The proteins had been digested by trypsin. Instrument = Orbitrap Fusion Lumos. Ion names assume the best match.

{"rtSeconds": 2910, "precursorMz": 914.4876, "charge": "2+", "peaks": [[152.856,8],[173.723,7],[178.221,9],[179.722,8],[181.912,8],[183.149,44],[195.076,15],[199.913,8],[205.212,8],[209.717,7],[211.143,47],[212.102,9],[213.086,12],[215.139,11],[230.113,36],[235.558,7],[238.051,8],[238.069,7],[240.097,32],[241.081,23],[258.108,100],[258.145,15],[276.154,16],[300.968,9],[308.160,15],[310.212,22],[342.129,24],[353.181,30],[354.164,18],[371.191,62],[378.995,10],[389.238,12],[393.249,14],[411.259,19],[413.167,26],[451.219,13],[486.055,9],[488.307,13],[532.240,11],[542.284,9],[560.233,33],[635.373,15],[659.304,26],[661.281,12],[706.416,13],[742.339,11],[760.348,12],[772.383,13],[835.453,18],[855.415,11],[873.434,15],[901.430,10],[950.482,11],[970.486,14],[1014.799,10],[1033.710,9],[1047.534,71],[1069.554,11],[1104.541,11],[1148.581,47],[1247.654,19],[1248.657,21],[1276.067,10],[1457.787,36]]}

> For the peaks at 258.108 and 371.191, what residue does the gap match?
The residue matching the gap of 113.083 is leucine or isoleucine (L/I), residue mass 113.084.

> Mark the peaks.
183.15: internal LP-CO
211.14: internal LP
213.09: internal PD
230.11: a2
240.10: b2-H2O
241.08: b2-NH3
258.11: b2
258.15: y2-H2O
276.15: y2
310.21: internal PLV
342.13: internal PDE
353.18: b3-H2O
354.16: b3-NH3
371.19: b3
389.24: y3
411.26: internal PLVT
413.17: internal PDEA
451.22: b4-NH3
488.31: y4
560.23: internal PDEAF
635.37: y5
659.30: internal PDEAFV
706.42: y6
835.45: y7
950.48: y8
1047.53: y9
1148.58: y10
1247.65: y11
1248.66: y11 isotope
1457.79: y13

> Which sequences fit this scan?
QELPLVTPDEAFVIEK
Posterior probability: 0.99

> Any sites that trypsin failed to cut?
Count: 0.

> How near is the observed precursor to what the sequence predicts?
The calculated m/z is 914.4906, so the error is -3.2 ppm.

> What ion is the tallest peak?
The signal at m/z 258.108 is annotated b2: the first 2 residues (QE), charge 1+.